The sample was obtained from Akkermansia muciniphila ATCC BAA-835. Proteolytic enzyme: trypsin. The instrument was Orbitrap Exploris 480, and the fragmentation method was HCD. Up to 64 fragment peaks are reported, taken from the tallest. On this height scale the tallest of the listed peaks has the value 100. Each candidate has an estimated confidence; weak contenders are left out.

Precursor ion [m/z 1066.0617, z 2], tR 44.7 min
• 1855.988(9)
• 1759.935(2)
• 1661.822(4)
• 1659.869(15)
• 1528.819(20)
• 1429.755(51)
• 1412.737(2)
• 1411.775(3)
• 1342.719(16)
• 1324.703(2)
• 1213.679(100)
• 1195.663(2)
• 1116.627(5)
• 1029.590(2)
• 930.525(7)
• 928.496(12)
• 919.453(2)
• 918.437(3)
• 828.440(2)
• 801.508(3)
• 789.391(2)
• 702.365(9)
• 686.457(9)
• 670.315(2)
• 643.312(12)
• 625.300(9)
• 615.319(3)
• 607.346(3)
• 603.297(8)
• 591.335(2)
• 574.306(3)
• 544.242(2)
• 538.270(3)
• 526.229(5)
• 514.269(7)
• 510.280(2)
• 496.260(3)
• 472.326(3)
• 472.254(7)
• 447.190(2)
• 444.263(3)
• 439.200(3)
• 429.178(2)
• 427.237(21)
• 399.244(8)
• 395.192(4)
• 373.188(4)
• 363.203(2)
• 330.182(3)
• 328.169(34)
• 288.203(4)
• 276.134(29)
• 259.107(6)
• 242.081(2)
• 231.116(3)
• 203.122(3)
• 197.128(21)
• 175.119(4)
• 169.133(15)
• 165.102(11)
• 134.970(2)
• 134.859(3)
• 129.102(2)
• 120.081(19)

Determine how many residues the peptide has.
The peptide has 19 residues.

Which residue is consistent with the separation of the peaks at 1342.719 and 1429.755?
Observed difference: 87.036. Matching residue: serine (S). Residue mass: 87.032.

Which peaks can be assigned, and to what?
175.119 y1, 288.203 y2, 472.326 y4, 686.457 y6, 930.525 y8, 1029.590 y9, 1116.627 y10, 1213.679 y11, 607.346 y11++, 1342.719 y12, 1429.755 y13, 1528.819 y14, 1659.869 y15, 1855.988 y17, 928.496 y17++, 276.134 b2, 373.188 b3, 472.254 b4, 603.297 b5, 702.365 b6, 789.391 b7, 918.437 b8, 1195.663 y11-H2O, 1324.703 y12-H2O, 1412.737 y13-NH3, 259.107 b2-NH3, 444.263 a4, 169.133 PV-CO internal, 197.128 PV internal, 203.122 VM-CO internal, 231.116 VM internal, 328.169 PVM internal, 330.182 VMV internal, 427.237 PVMV internal, 447.190 MVSE internal, 514.269 PVMVS internal, 643.312 PVMVSE internal, 120.081 immonium F

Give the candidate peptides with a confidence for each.
FQPVMVSEPSVEDTIAILR
Conf.: near certain
Runners-up: none

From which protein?
Chaperone protein ClpB (clpB, B2UQD4), residues 332 to 350.

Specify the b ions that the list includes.
b2, b3, b4, b5, b6, b7 and b8.